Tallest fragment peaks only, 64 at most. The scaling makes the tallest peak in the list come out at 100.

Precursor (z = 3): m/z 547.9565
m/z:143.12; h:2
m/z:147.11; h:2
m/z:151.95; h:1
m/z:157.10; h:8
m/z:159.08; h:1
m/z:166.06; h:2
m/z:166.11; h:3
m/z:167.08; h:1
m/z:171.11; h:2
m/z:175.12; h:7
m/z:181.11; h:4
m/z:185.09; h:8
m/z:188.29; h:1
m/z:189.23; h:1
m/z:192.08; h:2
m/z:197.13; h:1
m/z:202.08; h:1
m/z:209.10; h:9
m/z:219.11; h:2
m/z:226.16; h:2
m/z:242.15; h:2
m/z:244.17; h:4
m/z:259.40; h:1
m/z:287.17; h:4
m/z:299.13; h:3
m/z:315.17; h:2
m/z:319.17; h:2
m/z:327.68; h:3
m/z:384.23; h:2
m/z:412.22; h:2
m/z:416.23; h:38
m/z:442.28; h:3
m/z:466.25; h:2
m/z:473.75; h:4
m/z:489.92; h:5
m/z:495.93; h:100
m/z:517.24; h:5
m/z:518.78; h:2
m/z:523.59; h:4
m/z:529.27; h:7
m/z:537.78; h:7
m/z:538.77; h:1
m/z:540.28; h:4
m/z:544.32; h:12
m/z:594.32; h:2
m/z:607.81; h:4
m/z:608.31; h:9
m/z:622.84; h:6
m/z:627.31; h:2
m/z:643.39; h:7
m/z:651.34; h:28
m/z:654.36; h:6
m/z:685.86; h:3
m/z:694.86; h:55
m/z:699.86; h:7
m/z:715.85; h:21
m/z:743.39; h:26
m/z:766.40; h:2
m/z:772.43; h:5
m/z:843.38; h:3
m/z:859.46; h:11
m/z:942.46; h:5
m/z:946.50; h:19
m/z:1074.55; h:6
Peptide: GVPSGGLQSSEVKPSGR (high, 99%)
Modified residues: none | Molecular formula: C68H116N22O25 | Monoisotopic mass: 1640.8482 Da | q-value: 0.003 | Termini: one end was not made by the enzyme
Marked peaks:
y15 3+	495.93
y14 2+	694.86
y4	416.23
y13 2+	651.34
y15 2+	743.39
y9	946.50
y5	544.32
y8	859.46
b2	157.10
internal PS	185.09
y10-NH3 2+	529.27
y6	643.39
y1	175.12
y10 2+	537.78
y12 2+	622.84
y10	1074.55
y7	772.43
internal PSGGLQ	540.28
y9 2+	473.75
y14-H2O 2+	685.86
internal PSGG	299.13
internal GL	171.11
internal GL-CO	143.12
internal LQ	242.15
internal PSGGL	412.22
y3	319.17
y11 2+	594.32
a3	226.16
internal SGGL	315.17
internal VP	197.13
internal SGG	202.08
internal PS-H2O	167.08

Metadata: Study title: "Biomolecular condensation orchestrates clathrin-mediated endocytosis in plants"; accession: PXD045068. This one is from Arabidopsis thaliana. PSB-D Arabidopsis cell suspension cultures expressing AtEH1-linker-TurboID; biotinylated proteins streptavidin-enriched and digested; LC-MS/MS on Q Exactive; Mascot search; enrichment scored against unrelated-bait TurboID datasets. Conditions of this sample: strain: PSB-D; material: cell suspension culture. Proteins were digested with trypsin. Mass spectrometer: Q Exactive.